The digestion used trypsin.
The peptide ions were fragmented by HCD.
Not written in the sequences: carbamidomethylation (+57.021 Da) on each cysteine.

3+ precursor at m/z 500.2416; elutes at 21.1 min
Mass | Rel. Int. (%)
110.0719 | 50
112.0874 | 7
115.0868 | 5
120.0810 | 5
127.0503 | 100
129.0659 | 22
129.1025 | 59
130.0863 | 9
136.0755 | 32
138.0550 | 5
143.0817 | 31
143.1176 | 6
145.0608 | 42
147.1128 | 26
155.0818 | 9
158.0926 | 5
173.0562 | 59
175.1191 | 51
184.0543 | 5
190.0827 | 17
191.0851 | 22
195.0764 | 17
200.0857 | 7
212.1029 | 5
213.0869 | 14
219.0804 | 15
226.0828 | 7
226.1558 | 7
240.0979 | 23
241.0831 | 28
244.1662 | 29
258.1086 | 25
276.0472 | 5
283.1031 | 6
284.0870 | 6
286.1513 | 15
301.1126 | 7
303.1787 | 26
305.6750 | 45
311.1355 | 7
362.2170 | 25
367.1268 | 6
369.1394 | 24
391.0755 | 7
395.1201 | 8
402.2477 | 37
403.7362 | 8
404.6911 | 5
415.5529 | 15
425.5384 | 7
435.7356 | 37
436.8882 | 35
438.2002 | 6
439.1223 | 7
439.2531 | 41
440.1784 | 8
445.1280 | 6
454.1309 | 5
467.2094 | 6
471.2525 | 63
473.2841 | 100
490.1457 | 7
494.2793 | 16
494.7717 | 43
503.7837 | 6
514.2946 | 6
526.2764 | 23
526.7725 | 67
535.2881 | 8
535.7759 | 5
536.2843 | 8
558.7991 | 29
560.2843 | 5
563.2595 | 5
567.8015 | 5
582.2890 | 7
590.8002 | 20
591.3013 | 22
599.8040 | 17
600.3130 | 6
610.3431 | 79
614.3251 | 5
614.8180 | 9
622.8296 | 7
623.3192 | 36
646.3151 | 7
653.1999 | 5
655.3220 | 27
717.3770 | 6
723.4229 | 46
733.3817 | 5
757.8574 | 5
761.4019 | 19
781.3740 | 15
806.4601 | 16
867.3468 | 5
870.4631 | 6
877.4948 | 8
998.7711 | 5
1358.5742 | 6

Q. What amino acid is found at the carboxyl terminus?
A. R, arginine.

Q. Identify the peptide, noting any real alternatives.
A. GDQEQAM[+15.9949]LHAVQR, firm

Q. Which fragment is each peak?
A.
- y4, 473.2841
- y5, 610.3431
- y9-NH3++, 526.7725
- y8++, 471.2525
- b2, 173.0562
- y1, 175.1191
- imm H, 110.0719
- y6, 723.4229
- y5++, 305.6750
- a2, 145.0608
- y8-CH4SO++, 439.2531
- y3, 402.2477
- y7++, 435.7356
- y11-NH3++, 655.3220
- y2, 303.1787
- int. QE, 258.1086
- y6++, 362.2170
- int. QE-H2O, 240.0979
- int. AM[+15.9949]-CO, 191.0851
- y10-H2O++ iso1, 591.3013
- y10-H2O++, 590.8002
- y10++, 599.8040
- y7-CH4SO, 806.4601
- y2-NH3, 286.1513
- int. AM[+15.9949], 219.0804
- y7-CH4SO++, 403.7362
- y9++, 535.2881
- b3, 301.1126
- imm R-NH3, 112.0874
- b3-H2O, 283.1031
- y7, 870.4631
- b3-NH3, 284.0870
- y1-NH3, 158.0926
- y10-CH4SO++, 567.8015